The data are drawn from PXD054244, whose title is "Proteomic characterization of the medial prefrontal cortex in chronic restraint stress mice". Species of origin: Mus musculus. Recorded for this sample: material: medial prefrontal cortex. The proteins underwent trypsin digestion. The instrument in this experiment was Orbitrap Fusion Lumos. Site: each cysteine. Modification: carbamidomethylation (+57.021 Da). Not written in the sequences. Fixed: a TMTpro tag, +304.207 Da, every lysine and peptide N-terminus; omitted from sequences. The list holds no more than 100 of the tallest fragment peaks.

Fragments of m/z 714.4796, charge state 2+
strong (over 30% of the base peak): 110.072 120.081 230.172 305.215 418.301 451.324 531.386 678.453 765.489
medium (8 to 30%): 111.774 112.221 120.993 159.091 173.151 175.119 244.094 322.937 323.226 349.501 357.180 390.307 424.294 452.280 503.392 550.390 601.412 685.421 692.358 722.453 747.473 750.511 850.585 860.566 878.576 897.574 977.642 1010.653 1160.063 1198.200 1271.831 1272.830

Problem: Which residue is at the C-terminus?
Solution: K (lysine).

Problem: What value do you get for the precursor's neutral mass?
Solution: (m/z − 1.00728) × 2 = 1426.945 Da.

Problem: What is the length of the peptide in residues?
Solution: Its length is 7 residues.

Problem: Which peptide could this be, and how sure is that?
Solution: {"LLFSLVK": "99%"}

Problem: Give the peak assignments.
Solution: 120.08 imm F, 305.22 whole tag, 390.31 a_1, 418.30 b_1, 451.32 y_1, 503.39 a_2, 531.39 b_2, 550.39 y_2, 678.45 b_3, 747.47 b_4-H2O, 750.51 y_4, 765.49 b_4, 860.57 b_5-H2O, 878.58 b_5, 897.57 y_5, 977.64 b_6, 1010.65 y_6